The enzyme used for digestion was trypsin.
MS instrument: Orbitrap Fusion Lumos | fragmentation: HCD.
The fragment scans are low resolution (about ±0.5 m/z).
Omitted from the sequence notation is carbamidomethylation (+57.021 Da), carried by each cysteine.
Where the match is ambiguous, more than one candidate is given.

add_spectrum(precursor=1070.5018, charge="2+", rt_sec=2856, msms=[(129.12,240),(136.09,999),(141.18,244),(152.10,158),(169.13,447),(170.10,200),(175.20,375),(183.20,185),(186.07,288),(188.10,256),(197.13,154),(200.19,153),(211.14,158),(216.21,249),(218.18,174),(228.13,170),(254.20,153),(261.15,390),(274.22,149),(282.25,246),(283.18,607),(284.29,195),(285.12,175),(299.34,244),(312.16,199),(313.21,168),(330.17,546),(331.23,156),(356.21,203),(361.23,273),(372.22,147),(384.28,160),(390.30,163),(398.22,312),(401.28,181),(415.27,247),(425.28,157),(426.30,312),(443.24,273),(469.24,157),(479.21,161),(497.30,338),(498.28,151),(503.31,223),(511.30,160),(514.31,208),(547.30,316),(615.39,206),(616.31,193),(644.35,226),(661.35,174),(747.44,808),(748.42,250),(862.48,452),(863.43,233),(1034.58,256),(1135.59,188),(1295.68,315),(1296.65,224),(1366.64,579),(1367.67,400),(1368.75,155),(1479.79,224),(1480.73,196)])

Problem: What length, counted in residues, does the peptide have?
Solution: It contains 21 residues.

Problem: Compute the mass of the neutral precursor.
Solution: That works out to 2138.989 Da: (m/z − 1.00728) × 2.

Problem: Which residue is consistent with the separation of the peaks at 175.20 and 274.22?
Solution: With a residue mass of 99.07, valine (V) matches the gap of 99.02.

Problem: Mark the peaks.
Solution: y1 +R 175.20; y2 +V 274.22; y3 +S 361.23; y5 +GE 547.30; y7 +SI 747.44; y8 +D 862.48; y10 +GD 1034.58; y11 +T 1135.59; y12 +C 1295.68; y13 +A 1366.64; y14 +I 1479.79; b3 +SGA 216.21; b4 +N 330.17; b5 +I 443.24; b6 +A 514.31; b7 +F 661.35; b15 1480.73; b4-H2O 312.16; b5-H2O 425.28; b5-NH3 426.30; b6-NH3 497.30; b7-NH3 644.35; a3 188.10; a5 415.27; b6-NH3 isotope 498.28; y7 isotope 748.42; y8 isotope 863.43; y12 isotope 1296.65; y13 isotope 1367.67

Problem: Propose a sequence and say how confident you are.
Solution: SGANIAFIACTGDDSIGESVR, firm

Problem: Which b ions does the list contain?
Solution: b3, b4, b5, b6, b7 and b15.

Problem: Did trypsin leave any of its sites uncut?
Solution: The peptide contains none.

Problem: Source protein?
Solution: Ribokinase (rbsK, P0A9J7), residues 54 to 74.

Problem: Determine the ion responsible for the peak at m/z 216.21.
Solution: Identity of m/z 216.21: b3 - the first 3 residues (SGA), charge 1+.